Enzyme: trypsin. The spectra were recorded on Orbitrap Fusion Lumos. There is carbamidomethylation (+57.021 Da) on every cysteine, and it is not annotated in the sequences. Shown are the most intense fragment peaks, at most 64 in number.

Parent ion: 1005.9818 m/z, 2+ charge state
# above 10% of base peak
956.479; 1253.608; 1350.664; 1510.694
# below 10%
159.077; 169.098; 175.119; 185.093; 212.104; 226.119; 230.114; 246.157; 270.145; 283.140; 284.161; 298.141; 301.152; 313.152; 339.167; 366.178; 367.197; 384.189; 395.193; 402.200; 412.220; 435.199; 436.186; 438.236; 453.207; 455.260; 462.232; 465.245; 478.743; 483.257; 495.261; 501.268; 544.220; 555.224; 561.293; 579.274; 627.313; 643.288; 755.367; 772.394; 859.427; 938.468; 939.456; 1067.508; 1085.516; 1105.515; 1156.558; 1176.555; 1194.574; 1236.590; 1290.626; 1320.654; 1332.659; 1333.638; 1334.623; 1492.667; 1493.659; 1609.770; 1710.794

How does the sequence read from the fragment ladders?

A neutral mass of 2009.949 Da follows from the precursor at m/z 1005.9818 with charge 2+.

The y series is read from the C-terminus and starts from water plus a proton (19.018):
y1 175.119: +156.101 = R
y2 246.157: +71.038 = A
y4 462.232: +216.075 = a gap (could be D + T, or E + S, in either order)
y5 561.293: +99.061 = V
y7 772.394: +211.101 = a gap (could be N + P, in either order)
y8 859.427: +87.033 = S
y9 956.479: +97.052 = P
y10 1085.516: +129.037 = E
y11 1156.558: +71.042 = A
y12 1253.608: +97.050 = P
y13 1350.664: +97.056 = P
y14 1510.694: +160.030 = C(+57.02)
y15 1609.770: +99.076 = V
From the final y ion to the whole peptide (MH+): 401.19 = residues left unassigned

b ladder as read from the N-terminus, with a proton (1.007) as the base:
b2 159.077: +158.070 = a gap (could be A + S, or G + T, in either order)
b3 230.114: +71.037 = A
b4 301.152: +71.038 = A
b5 402.200: +101.048 = T
b6 501.268: +99.068 = V

So far the sequence reads [158.070]AATVCPPAEPS[211.101]V[216.075]AR, with masses in place of the unread parts.

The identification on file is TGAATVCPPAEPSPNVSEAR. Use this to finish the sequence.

Gap 158.070 -> TG (158.069)
Gap 211.101 -> PN (211.096)
Gap 216.075 -> SE (216.075)
The peptide's calculated mass is 2009.948 Da.

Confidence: high, 99%
What each peak is: 159.077 [b2], 169.098 [internal-PA], 175.119 [y1], 185.093 [internal-PS], 212.104 [b3-H2O], 230.114 [b3], 246.157 [y2], 283.140 [b4-H2O], 298.141 [internal-PAE], 301.152 [b4], 384.189 [b5-H2O], 395.193 [internal-PPAE], 402.200 [b5], 462.232 [y4], 483.257 [b6-H2O], 501.268 [b6], 561.293 [y5], 579.274 [internal-PPAEPS], 627.313 [y12++], 643.288 [b7-H2O], 755.367 [y7-NH3], 772.394 [y7], 859.427 [y8], 938.468 [y9-H2O], 939.456 [y9-NH3], 956.479 [y9], 1067.508 [y10-H2O], 1085.516 [y10], 1156.558 [y11], 1236.590 [y12-NH3], 1253.608 [y12], 1332.659 [y13-H2O], 1333.638 [y13-NH3], 1350.664 [y13], 1492.667 [y14-H2O], 1493.659 [y14-NH3], 1510.694 [y14], 1609.770 [y15], 1710.794 [y16]